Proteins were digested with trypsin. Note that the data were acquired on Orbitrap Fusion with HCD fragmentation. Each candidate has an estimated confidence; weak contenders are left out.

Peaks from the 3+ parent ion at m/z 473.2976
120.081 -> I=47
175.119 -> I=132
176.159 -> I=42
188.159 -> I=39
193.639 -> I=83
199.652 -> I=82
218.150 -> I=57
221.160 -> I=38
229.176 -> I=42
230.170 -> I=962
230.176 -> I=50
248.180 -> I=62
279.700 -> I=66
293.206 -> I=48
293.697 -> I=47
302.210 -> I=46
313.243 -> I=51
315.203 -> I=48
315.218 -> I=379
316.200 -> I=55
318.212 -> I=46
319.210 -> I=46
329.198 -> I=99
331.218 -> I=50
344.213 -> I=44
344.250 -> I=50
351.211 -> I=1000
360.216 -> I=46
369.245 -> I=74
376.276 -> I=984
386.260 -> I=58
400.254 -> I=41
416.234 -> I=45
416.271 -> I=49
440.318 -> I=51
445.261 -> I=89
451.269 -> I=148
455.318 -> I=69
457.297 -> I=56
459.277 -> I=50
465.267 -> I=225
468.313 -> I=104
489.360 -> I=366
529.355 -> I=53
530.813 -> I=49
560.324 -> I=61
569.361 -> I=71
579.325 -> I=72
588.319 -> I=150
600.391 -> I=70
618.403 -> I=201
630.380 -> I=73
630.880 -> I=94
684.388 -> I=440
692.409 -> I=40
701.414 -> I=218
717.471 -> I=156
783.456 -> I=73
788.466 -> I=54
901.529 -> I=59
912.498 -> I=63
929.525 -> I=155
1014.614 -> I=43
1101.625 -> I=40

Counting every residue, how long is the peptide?
Length: 8 residues.

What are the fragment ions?
376.276: y1 +K[TMT6plex]; 489.360: y2 +L; 618.403: y3 +E; 717.471: y4 +V; 193.639: b1²⁺ +[TMT6plex]-R; 293.697: b3²⁺ +VT; 701.414: b4 +D; 351.211: b4²⁺; 929.525: b6 +VE; 465.267: b6²⁺; 600.391: y3-H2O; 468.313: b2-NH3; 569.361: b3-NH3; 684.388: b4-NH3; 783.456: b5-NH3; 912.498: b6-NH3; 901.529: a6; 230.170: whole tag

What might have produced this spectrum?
[TMT6plex]-RVTDVELK[TMT6plex], high, 99%

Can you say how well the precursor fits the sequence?
Since the calculated m/z is 473.2975, the error works out to +0.3 ppm.